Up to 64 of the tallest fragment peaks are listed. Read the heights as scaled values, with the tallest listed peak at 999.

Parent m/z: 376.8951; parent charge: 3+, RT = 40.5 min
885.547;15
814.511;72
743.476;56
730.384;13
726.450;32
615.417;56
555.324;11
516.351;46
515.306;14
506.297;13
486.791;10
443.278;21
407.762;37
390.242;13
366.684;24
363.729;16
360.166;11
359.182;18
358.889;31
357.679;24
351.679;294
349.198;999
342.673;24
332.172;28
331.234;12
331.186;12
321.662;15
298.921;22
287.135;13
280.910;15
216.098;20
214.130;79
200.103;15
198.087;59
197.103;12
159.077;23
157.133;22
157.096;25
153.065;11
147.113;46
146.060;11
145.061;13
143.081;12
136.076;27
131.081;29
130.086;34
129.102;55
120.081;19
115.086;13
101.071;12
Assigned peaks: y1 at 147.113 | y3 at 331.234 | y4 at 516.351 | y5 at 615.417 | y6 at 743.476 | y7 at 814.511 | y7²⁺ at 407.762 | y8 at 885.547 | y8²⁺ at 443.278 | y9²⁺ at 486.791 | y10²⁺ at 515.306 | b2 at 157.096 | y1-NH3 at 130.086 | y6-NH3 at 726.450 | y6-NH3²⁺ at 363.729 | y10-H2O²⁺ at 506.297 | a2 at 129.102 | internal GSA-H2O at 198.087 | internal GSA at 216.098 | internal GSAA at 287.135 | imm Q at 101.071
Putative IDs:
* VGSAAQVK[Carbamidomethyl]ALK (confidence 0.90)
Modified residues: carbamidomethylation on K8
Intensity explained: 26%
Backbone bonds with an ion: 9 of 10
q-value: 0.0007
Stretches of unproven order: A9-L10

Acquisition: Origin (species): Saccharomyces cerevisiae. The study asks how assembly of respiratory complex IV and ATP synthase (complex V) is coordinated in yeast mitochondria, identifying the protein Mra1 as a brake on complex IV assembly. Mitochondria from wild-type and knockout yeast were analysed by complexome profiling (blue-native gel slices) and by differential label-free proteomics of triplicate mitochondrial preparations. Conditions of this sample: material: mitochondria. Peptides were generated by digestion with trypsin. MS/MS acquired on Orbitrap Exploris 480.